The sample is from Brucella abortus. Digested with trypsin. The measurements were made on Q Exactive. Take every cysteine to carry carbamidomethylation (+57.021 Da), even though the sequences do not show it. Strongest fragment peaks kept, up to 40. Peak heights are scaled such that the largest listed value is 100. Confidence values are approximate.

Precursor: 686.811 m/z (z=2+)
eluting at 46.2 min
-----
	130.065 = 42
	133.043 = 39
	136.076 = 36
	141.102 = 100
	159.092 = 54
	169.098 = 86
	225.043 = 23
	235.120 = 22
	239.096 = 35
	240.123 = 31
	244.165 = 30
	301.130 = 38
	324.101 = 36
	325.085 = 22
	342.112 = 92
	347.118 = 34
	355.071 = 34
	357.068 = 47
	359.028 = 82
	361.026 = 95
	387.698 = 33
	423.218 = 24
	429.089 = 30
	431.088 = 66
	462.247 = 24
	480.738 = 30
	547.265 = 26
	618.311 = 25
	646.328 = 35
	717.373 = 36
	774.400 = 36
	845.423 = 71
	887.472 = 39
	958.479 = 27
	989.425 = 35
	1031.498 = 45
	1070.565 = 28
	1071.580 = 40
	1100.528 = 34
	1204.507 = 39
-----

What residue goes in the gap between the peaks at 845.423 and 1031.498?
With a residue mass of 186.079, tryptophan (W) matches the gap of 186.075.

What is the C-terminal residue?
Tyrosine, Y.

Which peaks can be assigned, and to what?
342.11 (y2 +CY), 989.43 (y7), 1204.51 (y10 +AGS), 169.10 (b2 +AP), 618.31 (b7), 717.37 (b8 +V), 845.42 (b9 +Q), 423.22 (b9^2+), 1031.50 (b10 +W), 324.10 (y2-H2O), 141.10 (a2), 462.25 (int(PHVQ)), 547.27 (int(PAGSPH)), 133.04 (immonium C(cam)), 136.08 (immonium Y), 159.09 (immonium W)

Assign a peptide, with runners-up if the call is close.
APAGSPHVQWCY
Reliability: confident

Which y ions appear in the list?
y2, y7 and y10.